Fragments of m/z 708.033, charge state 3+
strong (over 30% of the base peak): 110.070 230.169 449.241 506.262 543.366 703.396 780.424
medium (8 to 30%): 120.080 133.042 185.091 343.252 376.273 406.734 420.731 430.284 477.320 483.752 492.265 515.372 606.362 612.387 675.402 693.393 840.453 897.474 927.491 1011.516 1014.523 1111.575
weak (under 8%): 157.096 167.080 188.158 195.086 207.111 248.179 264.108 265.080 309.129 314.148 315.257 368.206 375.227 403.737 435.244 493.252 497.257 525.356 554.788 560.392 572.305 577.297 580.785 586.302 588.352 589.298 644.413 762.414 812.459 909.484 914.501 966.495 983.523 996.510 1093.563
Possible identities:
- [TMT6plex]-ISLC[Carbamidomethyl]HGNPSFSSETK[TMT6plex] (confidence 0.99)
Mods: a TMT 6/10/11-plex tag on the N-terminus, carbamidomethylation on C4 and a TMT 6/10/11-plex tag on K15
Calculated mass: 2121.0930 Da
Share of listed intensity explained: 84%
Bonds covered: 14 of 14
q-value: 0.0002
Order not fixed by the main ion series: none
Peak identities: imm. H 110.07; b4 703.40; b7++ 506.26; intact tag 230.17; y5 780.42; b3 543.37; b6++ 449.24; y2 477.32; y4 693.39; a4 675.40; y8 1111.58; y6 927.49; y1 376.27; b2 430.28; b5++ 420.73; y7 1014.52; y3 606.36; b7 1011.52; imm. C(cam) 133.04; b1 343.25; a3 515.37; imm. F 120.08; PS internal 185.09; b6 897.47; b5 840.45; PS-H2O internal 167.08; a1 315.26; PS-CO internal 157.10; a5 812.46; HGN internal 309.13; HG internal 195.09; b9-H2O++ 589.30; a7 983.52; b3-H2O 525.36; y8-H2O 1093.56; b8++ 554.79; y5-H2O 762.41; y7-H2O 996.51; y3-H2O 588.35; y6-H2O 909.48; b7-H2O++ 497.26

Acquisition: The protein sample was treated with trypsin for digestion. Fragment ions were generated by HCD.